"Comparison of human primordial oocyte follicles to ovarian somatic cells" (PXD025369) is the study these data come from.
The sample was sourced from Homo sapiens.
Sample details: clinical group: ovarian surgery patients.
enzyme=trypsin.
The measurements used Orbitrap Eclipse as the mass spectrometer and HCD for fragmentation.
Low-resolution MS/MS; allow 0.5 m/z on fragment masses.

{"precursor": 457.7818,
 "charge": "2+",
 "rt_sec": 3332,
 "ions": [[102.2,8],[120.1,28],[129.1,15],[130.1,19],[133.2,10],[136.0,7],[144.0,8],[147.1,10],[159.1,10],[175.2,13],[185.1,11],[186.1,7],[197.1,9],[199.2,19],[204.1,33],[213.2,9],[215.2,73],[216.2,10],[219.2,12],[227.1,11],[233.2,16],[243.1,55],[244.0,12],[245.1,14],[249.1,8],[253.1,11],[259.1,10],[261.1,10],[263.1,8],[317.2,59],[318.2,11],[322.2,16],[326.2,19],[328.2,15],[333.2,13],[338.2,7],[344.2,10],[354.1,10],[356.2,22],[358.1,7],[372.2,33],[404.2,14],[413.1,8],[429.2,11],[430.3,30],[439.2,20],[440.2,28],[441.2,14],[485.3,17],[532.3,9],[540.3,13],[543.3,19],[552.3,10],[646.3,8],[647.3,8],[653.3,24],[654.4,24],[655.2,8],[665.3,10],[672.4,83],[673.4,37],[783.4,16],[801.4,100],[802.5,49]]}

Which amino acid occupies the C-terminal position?
Residue: lysine (K).

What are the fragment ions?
{"y(1)-H2O": 129.1, "y(1)-NH3": 130.1, "y(1)": 147.1, "y(2)": 204.1, "a(2)": 215.2, "b(2)": 243.1, "y(3)": 317.2, "a(3)": 344.2, "b(3)-H2O": 354.1, "b(3)": 372.2, "y(4)": 430.3, "b(4)": 485.3, "y(5)": 543.3, "y(6)-H2O": 654.4, "y(6)-H2O 13C": 655.2, "y(6)": 672.4, "y(6) 13C": 673.4, "y(7)-H2O": 783.4, "y(7)": 801.4, "y(7) 13C": 802.5}

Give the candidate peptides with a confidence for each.
IEELILGK
Est. probability: 99%

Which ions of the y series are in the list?
y1, y2, y3, y4, y5, y6 and y7.

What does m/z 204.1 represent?
You are looking at y(2) at m/z 204.1, which corresponds to the last 2 residues (GK), charge 1+.

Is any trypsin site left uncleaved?
Count: 0.